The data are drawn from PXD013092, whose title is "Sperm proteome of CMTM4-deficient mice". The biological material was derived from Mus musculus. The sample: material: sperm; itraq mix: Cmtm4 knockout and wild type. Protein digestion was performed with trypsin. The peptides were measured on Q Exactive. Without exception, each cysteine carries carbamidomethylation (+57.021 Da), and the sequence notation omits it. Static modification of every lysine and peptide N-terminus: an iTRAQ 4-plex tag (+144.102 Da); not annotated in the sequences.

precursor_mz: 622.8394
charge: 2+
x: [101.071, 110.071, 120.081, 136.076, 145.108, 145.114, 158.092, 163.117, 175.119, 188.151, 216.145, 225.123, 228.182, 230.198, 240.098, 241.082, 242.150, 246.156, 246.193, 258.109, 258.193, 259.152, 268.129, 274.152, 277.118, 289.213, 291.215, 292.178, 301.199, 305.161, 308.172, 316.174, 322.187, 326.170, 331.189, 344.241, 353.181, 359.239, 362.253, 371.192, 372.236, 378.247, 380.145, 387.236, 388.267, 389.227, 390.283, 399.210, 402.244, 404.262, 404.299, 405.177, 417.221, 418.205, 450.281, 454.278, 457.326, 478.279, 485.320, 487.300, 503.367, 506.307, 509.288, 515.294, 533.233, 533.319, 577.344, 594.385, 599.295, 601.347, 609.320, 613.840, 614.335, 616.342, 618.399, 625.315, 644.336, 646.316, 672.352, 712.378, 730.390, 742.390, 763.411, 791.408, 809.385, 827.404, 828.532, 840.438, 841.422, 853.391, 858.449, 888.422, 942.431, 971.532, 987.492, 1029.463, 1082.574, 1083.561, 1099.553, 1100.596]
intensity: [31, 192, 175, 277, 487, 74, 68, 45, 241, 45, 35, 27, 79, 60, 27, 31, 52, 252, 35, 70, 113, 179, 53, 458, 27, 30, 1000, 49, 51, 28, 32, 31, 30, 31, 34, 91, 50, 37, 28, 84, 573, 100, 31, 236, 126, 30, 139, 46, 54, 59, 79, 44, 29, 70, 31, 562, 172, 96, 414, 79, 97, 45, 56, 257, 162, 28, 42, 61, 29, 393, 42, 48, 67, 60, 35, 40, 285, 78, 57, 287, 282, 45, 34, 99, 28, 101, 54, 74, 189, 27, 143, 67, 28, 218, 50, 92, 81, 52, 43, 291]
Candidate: ELQEFYK, probability 99%
Modifications: only the fixed ones
Calculated mass: 1243.6692 Da
Error: -4.0 ppm
Bonds covered: 6 of 6
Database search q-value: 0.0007
From protein: CD9 antigen (Cd9, P40240)
Taxon: Mus musculus
Measured neutral mass: 1243.664 Da
Identified fragments:
Imm-Q: 101.071
Imm-F: 120.081
Imm-Y: 136.076
whole tag: 145.108
QE-H2O internal: 240.098
LQ internal: 242.150
a1: 246.156
QE internal: 258.109
b1: 274.152
EF internal: 277.118
y1: 291.215
LQE-H2O internal: 353.181
a2: 359.239
LQE internal: 371.192
b2: 387.236
QEF internal: 405.177
y2: 454.278
a3: 487.300
b3: 515.294
y3: 601.347
precursor-H2O++: 613.840
precursor-NH3++: 614.335
a4: 616.342
b4: 644.336
y4-H2O: 712.378
y4: 730.390
a5: 763.411
b5: 791.408
y5-H2O: 840.438
y5-NH3: 841.422
y5: 858.449
y6: 971.532